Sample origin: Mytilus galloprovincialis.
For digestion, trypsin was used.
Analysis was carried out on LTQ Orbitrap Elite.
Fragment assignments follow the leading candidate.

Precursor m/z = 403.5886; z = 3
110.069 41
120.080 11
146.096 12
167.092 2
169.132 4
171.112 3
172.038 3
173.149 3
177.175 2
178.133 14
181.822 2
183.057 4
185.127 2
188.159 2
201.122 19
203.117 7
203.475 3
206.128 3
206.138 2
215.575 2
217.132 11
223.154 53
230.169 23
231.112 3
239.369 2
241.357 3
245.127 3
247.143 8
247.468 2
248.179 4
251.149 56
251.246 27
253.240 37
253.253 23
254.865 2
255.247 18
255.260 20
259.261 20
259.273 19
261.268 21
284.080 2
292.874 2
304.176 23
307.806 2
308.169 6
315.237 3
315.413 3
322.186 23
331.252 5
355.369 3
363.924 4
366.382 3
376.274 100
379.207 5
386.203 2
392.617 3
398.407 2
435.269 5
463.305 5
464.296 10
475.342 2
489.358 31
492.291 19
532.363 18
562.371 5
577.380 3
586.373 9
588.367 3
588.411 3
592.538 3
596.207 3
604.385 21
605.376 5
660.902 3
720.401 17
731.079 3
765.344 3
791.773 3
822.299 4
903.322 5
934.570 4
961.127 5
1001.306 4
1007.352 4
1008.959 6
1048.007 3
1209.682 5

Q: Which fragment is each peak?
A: Imm-H (110.069) | internal LG (171.112) | internal LA (185.127) | a2 (223.154) | whole tag (230.169) | b2 (251.149) | b3-H2O (304.176) | b3 (322.186) | y1 (376.274) | b4 (435.269) | a5 (464.296) | y2 (489.358) | b5 (492.291) | a6 (577.380) | y3-H2O (586.373) | y3 (604.385) | b6 (605.376) | b7 (720.401)

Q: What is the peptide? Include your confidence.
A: HLALGLDLK(tmt)
Certainty: 99%

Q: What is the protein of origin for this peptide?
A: Vitellinogen open beta-sheet domain-containing protein (MGAL_10B011716, A0A8B6HL13), residues 638 to 646 (not unique: other genes encoding it, 1).

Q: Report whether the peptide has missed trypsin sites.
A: No, none.

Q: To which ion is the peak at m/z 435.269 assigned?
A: That's b4 at m/z 435.269, in other words the first 4 residues (HLAL), charge 1+.